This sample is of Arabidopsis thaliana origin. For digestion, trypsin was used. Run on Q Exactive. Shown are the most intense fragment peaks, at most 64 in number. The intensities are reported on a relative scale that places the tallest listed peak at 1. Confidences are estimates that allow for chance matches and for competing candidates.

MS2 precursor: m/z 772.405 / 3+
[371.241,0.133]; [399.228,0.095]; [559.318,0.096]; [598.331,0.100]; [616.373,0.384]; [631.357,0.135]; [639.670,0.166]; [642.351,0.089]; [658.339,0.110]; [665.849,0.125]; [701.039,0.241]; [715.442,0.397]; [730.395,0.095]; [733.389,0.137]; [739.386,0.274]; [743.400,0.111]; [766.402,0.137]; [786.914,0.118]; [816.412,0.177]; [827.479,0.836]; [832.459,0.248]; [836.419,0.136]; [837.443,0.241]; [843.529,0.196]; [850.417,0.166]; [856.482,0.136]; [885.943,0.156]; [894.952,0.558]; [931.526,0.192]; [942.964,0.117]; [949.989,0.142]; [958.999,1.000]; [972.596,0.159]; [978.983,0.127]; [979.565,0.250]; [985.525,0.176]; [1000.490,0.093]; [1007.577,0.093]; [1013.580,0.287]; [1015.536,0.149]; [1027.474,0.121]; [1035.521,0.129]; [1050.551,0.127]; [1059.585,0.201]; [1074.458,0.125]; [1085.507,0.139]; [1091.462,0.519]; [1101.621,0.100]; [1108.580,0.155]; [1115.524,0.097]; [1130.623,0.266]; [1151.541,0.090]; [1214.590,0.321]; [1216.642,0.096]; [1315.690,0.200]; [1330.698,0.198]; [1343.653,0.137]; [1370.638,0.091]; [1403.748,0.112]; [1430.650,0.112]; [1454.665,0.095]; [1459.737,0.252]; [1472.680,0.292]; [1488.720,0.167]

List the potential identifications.
VDAIKDTLENDEEKVGAEIVK
Probability: 0.99
Competing matches: none found

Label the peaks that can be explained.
[(399.228, "b4"), (616.373, "y6"), (642.351, "b6"), (665.849, "y12^2+"), (701.039, "y19^3+"), (715.442, "y7"), (739.386, "y20^3+"), (743.400, "b7"), (766.402, "parent-H2O^3+"), (786.914, "y14^2+"), (837.443, "y15^2+"), (843.529, "y8"), (850.417, "b15^2+"), (856.482, "b8"), (885.943, "y16-H2O^2+"), (894.952, "y16^2+"), (949.989, "y17-H2O^2+"), (958.999, "y17^2+"), (972.596, "y9"), (978.983, "b18^2+"), (985.525, "b9"), (1015.536, "y18^2+"), (1035.521, "b19^2+"), (1101.621, "y10"), (1108.580, "y20^2+"), (1214.590, "b11"), (1216.642, "y11"), (1330.698, "y12"), (1343.653, "b12"), (1454.665, "b13-H2O"), (1459.737, "y13"), (1472.680, "b13")]